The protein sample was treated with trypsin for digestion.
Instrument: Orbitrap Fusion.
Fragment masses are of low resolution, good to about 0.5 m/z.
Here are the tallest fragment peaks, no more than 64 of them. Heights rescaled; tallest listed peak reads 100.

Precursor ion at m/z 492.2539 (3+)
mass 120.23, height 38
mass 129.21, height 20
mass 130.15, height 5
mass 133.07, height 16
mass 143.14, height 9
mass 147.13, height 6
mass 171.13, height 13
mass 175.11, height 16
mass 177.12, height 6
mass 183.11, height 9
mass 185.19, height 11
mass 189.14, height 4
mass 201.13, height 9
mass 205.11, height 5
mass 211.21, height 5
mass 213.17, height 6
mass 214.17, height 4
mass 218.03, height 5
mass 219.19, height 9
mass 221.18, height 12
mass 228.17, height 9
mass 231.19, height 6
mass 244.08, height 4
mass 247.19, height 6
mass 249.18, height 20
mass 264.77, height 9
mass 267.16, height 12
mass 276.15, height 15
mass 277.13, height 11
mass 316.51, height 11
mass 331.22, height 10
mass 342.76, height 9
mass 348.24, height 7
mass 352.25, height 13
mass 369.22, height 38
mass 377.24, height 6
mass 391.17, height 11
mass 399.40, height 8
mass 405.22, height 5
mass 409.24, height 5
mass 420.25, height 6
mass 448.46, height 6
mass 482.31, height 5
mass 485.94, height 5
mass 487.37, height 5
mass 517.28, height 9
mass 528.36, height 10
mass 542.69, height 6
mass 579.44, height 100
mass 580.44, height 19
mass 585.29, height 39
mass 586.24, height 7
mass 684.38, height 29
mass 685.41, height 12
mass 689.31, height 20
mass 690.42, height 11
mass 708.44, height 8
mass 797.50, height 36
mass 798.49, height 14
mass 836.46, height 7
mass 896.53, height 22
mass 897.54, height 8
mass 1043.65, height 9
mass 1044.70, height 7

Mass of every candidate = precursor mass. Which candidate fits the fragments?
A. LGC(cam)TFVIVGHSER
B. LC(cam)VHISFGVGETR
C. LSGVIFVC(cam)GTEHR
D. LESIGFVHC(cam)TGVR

Answer: A
b and y ions that find a matching peak: 16 for A, 4 for B, 4 for C and 3 for D.

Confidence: 0.99
Matched peaks:
- 120.23: imm. F
- 143.14: a2
- 171.13: b2
- 175.11: y1
- 264.77: y4^2
- 331.22: b3
- 342.76: y6^2
- 391.17: y3
- 399.40: y7^2
- 528.36: y4
- 579.44: b5
- 580.44: b5 M+1
- 585.29: y5
- 684.38: y6
- 685.41: y6 M+1
- 797.50: y7
- 798.49: y7 M+1
- 896.53: y8
- 897.54: y8 M+1
- 1043.65: y9
- 1044.70: y9 M+1